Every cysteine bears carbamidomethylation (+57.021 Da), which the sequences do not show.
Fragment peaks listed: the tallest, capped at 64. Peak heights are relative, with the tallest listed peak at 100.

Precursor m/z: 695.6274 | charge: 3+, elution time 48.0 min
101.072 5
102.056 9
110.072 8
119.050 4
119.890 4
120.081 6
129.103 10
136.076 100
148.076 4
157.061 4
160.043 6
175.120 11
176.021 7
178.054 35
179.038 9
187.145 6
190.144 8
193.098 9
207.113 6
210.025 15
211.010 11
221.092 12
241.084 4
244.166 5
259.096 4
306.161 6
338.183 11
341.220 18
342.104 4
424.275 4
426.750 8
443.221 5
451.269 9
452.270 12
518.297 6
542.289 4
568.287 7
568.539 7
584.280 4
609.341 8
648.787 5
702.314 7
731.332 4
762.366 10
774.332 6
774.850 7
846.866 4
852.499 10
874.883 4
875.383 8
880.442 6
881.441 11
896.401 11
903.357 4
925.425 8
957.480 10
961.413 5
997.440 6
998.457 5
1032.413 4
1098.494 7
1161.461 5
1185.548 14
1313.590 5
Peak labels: immonium Y at 136.076; y10 at 1185.548; b2 at 221.092; y7 at 896.401; y1 at 175.120; a2 at 193.098; immonium H at 110.072; y16(2+) at 875.383; y13(2+) at 774.850; y5 at 702.314; y9 at 1098.494; immonium F at 120.081; y8 at 997.440; y2 at 306.161; y3 at 443.221; y11-H2O(2+) at 648.787; y18(2+) at 961.413; y4 at 542.289; y12(2+) at 731.332; y15(2+) at 846.866
Top hit: YGDGGSSFQ(+0.98)STTGHCVHMR
Assignment confidence: weak, 55%
Lower-ranked matches: YGDGGSSFQSTTGHCVHMR picked at isotope +1 (very weak, 25%); something unlisted (very weak, 20%)

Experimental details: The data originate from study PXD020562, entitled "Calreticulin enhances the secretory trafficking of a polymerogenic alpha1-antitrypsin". organism=Homo sapiens. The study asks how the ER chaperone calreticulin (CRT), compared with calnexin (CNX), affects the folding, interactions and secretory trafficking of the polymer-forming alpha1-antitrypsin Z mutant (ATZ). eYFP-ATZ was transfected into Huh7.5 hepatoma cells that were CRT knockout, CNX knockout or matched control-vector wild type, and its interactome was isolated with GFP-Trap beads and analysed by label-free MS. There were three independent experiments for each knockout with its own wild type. Experimental condition: strain: Huh7.5; material: hepatoma cells; treatment: transfected with eYFP-ATZ; extract: GFP-Trap pull-down of eYFP-ATZ. Protein digestion was performed with trypsin. Fragmentation method: HCD.